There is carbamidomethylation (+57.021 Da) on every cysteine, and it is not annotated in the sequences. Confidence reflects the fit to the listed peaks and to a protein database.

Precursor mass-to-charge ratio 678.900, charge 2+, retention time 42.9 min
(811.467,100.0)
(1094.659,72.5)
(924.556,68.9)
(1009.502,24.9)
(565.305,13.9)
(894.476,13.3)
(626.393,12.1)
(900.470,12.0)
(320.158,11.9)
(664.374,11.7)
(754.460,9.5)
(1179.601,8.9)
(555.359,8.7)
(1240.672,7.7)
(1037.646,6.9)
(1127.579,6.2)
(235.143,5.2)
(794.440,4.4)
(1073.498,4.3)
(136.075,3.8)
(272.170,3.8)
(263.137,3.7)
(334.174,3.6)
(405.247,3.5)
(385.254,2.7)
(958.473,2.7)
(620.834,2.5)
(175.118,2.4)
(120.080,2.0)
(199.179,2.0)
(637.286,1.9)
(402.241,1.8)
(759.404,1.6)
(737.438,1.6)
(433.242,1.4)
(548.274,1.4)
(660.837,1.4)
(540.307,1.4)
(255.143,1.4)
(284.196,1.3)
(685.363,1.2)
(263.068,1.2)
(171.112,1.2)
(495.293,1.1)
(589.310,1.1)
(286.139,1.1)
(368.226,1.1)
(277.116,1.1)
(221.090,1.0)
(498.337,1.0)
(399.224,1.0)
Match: VYGLLGQAGILPR (prob. 99%)
Molecular formula: C63H105N17O16
Precursor neutral mass: 1355.785 Da
Stretches of unproven order: V1-Y2
Annotation: 136.075 (imm. Y), 175.118 (y1), 221.090 (YG internal), 235.143 (a2), 255.143 (y2-NH3), 263.137 (b2), 272.170 (y2), 320.158 (b3), 334.174 (YGL internal), 368.226 (y3-NH3), 385.254 (y3), 405.247 (a4), 433.242 (b4), 498.337 (y4), 555.359 (y5), 626.393 (y6), 754.460 (y7), 794.440 (y8-NH3), 811.467 (y8), 924.556 (y9), 1037.646 (y10), 1094.659 (y11)
Probable second peptide in the scan: LGLDM[Oxidation]FVYQVR [z=2] - 171.112 (b2), 284.196 (b3), 399.224 (b4), 402.241 (y3), 565.305 (y4), 664.374 (y5), 958.473 (y7), 1073.498 (y8)

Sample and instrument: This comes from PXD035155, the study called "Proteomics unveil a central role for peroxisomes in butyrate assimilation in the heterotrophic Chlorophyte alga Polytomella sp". Taxonomy: Polytomella sp. SAG 198.80. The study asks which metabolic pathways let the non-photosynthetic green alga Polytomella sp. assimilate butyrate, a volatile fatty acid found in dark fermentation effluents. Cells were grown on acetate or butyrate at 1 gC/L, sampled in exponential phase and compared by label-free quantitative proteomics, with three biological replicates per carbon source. Sample details: strain: SAG 198.80; material: cells; medium: HAP medium with acetate (1 gC/L); time: exponential growth phase. Peptides were produced with trypsin as the protease. Note that the instrument was Q Exactive HF.